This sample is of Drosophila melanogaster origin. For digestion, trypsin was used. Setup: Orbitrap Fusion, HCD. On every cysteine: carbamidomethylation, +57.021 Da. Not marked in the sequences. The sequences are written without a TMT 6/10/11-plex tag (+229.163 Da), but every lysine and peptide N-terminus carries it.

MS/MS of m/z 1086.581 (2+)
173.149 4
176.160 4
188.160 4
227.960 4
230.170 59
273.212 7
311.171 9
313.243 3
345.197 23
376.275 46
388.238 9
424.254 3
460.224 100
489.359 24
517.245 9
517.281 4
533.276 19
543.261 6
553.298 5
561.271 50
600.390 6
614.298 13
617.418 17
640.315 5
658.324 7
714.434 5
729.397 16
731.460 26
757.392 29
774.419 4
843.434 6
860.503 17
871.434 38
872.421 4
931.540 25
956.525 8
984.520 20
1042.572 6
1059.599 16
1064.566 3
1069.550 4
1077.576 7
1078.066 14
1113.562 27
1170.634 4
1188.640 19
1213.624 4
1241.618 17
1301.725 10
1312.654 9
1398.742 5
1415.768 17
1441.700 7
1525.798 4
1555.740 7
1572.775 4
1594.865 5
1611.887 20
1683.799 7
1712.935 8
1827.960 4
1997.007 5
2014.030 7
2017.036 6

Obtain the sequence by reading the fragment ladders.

A neutral mass of 2171.147 Da follows from the precursor at m/z 1086.581 with charge 2+.

y-ion ladder, read starting at the C-terminus, from H2O plus a proton (19.018):
y1 376.275: +357.257 = K(+229.16)
y2 489.359: +113.084 = L/I
y3 617.418: +128.059 = Q
y4 731.460: +114.042 = N
y5 860.503: +129.043 = E
y6 931.540: +71.037 = A
y7 1059.599: +128.059 = Q
y8 1188.640: +129.041 = E
y9 1301.725: +113.085 = L/I
y10 1415.768: +114.043 = N
y12 1611.887: +196.119 = a gap that could be P + V
y13 1712.935: +101.048 = T
y14 1827.960: +115.025 = D
What is left from the last y ion to MH+: 344.19 = D with the terminal +229.16

b ions: N-terminus first, starting mass one proton (1.007):
b1 345.197: +344.190 = D with the terminal +229.16
b2 460.224: +115.027 = D
b3 561.271: +101.047 = T
b4 658.324: +97.053 = P
b5 757.392: +99.068 = V
b6 871.434: +114.042 = N
b7 984.520: +113.086 = L/I
b8 1113.562: +129.042 = E
b9 1241.618: +128.056 = Q
b10 1312.654: +71.036 = A
b11 1441.700: +129.046 = E
b12 1555.740: +114.040 = N
b13 1683.799: +128.059 = Q
Between the last b ion and the whole peptide (MH+ - H2O): 470.35 = a gap that could be K(+229.16) + L/I

The matched sequence, DDTPVNLEQAENQLK, has a theoretical mass of 2171.148 Da. The ladders do not distinguish L from I.

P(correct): 99%
Peak annotations: 230.170 is cleaved tag; 311.171 is int. PVN; 345.197 is b1; 376.275 is y1; 424.254 is int. PVNL; 460.224 is b2; 489.359 is y2; 533.276 is a3; 543.261 is b3-H2O; 553.298 is int. PVNLE; 561.271 is b3; 600.390 is y3-NH3; 617.418 is y3; 640.315 is b4-H2O; 658.324 is b4; 714.434 is y4-NH3; 729.397 is a5; 731.460 is y4; 757.392 is b5; 843.434 is a6; 860.503 is y5; 871.434 is b6; 931.540 is y6; 956.525 is a7; 984.520 is b7; 1042.572 is y7-NH3; 1059.599 is y7; 1077.576 is p-H2O^2; 1078.066 is p-NH3^2; 1113.562 is b8; 1170.634 is y8-H2O; 1188.640 is y8; 1213.624 is a9; 1241.618 is b9; 1301.725 is y9; 1312.654 is b10; 1398.742 is y10-NH3; 1415.768 is y10; 1441.700 is b11; 1555.740 is b12; 1594.865 is y12-NH3; 1611.887 is y12; 1683.799 is b13; 1712.935 is y13; 1827.960 is y14